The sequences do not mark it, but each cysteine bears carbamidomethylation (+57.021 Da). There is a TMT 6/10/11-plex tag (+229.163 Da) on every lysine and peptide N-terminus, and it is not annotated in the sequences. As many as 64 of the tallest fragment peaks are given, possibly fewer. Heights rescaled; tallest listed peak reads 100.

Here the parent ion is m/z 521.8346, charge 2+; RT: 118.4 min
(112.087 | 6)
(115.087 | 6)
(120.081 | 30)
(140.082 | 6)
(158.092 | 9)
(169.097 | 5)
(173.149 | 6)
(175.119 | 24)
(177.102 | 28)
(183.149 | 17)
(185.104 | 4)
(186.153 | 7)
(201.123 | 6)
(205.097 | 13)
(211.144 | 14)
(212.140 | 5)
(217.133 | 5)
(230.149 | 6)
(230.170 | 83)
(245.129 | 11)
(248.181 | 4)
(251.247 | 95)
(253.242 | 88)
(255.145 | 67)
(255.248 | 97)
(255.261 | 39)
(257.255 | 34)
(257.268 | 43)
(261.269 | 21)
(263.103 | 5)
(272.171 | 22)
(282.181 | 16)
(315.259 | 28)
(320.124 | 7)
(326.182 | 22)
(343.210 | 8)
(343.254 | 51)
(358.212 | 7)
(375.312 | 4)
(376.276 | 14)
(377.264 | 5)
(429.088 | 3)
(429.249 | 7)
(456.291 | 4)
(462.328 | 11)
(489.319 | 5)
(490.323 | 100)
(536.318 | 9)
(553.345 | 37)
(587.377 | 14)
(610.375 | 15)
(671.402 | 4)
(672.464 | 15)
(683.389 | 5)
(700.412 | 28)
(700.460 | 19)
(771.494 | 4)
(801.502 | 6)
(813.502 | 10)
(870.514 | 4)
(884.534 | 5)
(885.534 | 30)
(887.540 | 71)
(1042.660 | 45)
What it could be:
1) LFPIAPR (firm, 99%)
Elemental formula: C48[13C]4H84N11[15N]O10 | Theoretical neutral mass: 1041.6538 Da | Precursor error: +0.8 ppm | Matched intensity: 47% | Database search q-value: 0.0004 | Protein match: unspecific monooxygenase (A0A3Q2DIY1) | Position in protein: 14-20 | Protein's organism: Cyprinodon variegatus | Precursor neutral mass: 1041.655 Da | Residues whose order the peaks leave open: none
Matched peaks:
- y1+, 175.119
- y2+, 272.171
- y3+, 343.210
- y4+, 456.291
- y5+, 553.345
- y6+, 700.412
- b1+, 343.254
- b2+, 490.323
- b3+, 587.377
- b4+, 700.460
- b5+, 771.494
- y1-NH3+, 158.092
- y2-NH3+, 255.145
- y3-NH3+, 326.182
- y5-NH3+, 536.318
- y6-NH3+, 683.389
- a1+, 315.259
- a2+, 462.328
- a4+, 672.464
- p+, 1042.660
- int. PIA, 282.181
- int. FPI, 358.212
- int. FPIA, 429.249
- Imm-R-NH3, 112.087
- Imm-F, 120.081
- intact tag, 230.170

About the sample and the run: Organism of origin: Cyprinodon variegatus. Recorded for this sample: run type: fraction series; material: liver; sex: male; TMT mix: 5 ethinyl estradiol 100 ng/L pools and 5 solvent control (DMSO) pools; time: 7 days exposure. Enzymatic digestion was performed using trypsin. Instrument = LTQ Orbitrap Elite.